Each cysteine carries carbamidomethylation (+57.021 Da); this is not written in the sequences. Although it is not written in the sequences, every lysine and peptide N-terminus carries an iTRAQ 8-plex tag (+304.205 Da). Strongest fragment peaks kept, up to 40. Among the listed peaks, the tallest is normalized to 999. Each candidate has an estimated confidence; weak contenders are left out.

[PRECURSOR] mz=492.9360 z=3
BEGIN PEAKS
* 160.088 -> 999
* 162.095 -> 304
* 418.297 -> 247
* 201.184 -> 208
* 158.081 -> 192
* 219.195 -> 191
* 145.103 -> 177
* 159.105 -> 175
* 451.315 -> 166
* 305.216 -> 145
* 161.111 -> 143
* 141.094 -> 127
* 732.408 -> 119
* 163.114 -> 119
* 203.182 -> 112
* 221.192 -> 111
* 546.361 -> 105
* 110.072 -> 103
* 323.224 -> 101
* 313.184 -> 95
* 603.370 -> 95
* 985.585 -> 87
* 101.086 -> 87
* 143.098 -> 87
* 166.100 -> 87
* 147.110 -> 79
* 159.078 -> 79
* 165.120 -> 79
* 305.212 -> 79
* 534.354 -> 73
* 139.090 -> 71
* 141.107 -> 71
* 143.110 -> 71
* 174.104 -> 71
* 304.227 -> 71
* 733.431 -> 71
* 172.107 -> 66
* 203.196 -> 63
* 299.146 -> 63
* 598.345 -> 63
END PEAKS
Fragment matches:
| m/z | ion |
|---|---|
| 305.212 | intact tag |
| 418.297 | b1 |
| 451.315 | y1 |
| 534.354 | y2-CH4SO |
| 546.361 | b2 |
| 598.345 | y2 |
| 603.370 | b3 |
| 732.408 | b4 |
Peptide matches:
* LQGEM[Oxidation]M[Oxidation]K - strong
Chemical formula: C48[13C]14H109N15[15N]2O19S2
Theoretical neutral mass: 1475.7937 Da
Share of listed intensity explained: 17%
Backbone bonds with an ion: 6 of 6
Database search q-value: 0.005
Source protein: Vesicle-associated membrane protein-associated protein A (Vapa, Q9WV55)
Position in protein: 182-188
Organism: Mus musculus
Order taken from the database: none

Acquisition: This one is from Mus musculus. Sample details: material: cultured fibroblast cells; time: 24 h treatment; medium: DMEM with 10% fetal bovine serum; mixed in run: normal NIH-3T3 and Ras-transformed NIH-3T3 cells treated with vehicle (DMSO), geldanamycin, PU-H71 or pochoxime A. The digestion used trypsin. The instrument was TripleTOF 5600.